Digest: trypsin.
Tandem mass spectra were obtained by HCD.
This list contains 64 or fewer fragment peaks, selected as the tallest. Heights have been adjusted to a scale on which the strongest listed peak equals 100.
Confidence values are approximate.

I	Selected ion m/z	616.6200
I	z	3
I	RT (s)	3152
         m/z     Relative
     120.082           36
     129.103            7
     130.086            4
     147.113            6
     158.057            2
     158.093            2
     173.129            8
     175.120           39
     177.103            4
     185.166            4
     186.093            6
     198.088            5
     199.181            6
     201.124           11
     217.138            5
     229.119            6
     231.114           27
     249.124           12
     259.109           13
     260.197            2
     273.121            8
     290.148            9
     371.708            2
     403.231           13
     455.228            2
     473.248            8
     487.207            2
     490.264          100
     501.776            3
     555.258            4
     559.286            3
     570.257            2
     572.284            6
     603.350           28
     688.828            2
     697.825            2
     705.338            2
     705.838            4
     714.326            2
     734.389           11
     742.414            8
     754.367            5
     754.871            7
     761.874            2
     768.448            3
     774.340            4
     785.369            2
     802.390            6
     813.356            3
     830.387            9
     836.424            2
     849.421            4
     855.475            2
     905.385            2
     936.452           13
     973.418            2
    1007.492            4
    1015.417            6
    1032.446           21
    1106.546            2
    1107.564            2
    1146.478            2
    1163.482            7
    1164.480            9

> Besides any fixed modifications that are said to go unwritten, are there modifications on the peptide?
Yes, the peptide is modified: oxidation on M6.

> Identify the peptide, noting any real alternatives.
EFGFNM[+15.9949]VASDMISLDR
Probability correct: 0.99
Other possibilities: -

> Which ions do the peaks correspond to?
y1 175.120 | y2 290.148 | y3 403.231 | y4 490.264 | y5 603.350 | y6 734.389 | y7 849.421 | y8 936.452 | y9 1007.492 | y10 1106.546 | y1-NH3 158.093 | y2-NH3 273.121 | b2-H2O 259.109 | a2 249.124 | internal-IS-CO 173.129 | internal-IS 201.124 | internal-LD 229.119 | imm(F) 120.082

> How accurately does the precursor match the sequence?
The theoretical value, m/z 616.6149, yields a relative error of +8.2 ppm.

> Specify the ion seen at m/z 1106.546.
That peak, m/z 1106.546, is y10: the last 10 residues (VASDMISLDR), charge 1+.

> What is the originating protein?
N-acetylgalactosaminyltransferase 7 (GALNT7, Q86SF2), residues 172 to 187.